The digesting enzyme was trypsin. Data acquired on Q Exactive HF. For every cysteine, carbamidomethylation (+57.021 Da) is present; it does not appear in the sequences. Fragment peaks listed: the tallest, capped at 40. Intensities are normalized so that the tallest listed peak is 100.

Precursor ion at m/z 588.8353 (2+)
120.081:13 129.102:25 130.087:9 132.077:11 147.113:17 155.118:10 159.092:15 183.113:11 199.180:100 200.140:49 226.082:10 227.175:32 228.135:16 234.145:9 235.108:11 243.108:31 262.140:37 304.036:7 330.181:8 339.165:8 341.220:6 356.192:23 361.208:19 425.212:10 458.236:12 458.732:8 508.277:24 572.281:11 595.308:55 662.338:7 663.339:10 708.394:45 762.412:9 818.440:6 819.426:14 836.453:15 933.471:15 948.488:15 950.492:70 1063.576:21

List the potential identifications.
ILNQLSFVDK
Assignment confidence: almost certain

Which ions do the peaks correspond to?
120.081 -> F immonium, 129.102 -> y1-H2O, 130.087 -> y1-NH3, 147.113 -> y1, 199.180 -> a2, 200.140 -> internal LN-CO, 227.175 -> b2, 228.135 -> internal LN, 235.108 -> internal SF, 243.108 -> internal NQ, 262.140 -> y2, 341.220 -> b3, 356.192 -> internal LNQ, 361.208 -> y3, 508.277 -> y4, 595.308 -> y5, 708.394 -> y6, 818.440 -> y7-H2O, 819.426 -> y7-NH3, 836.453 -> y7, 933.471 -> y8-NH3, 950.492 -> y8, 1063.576 -> y9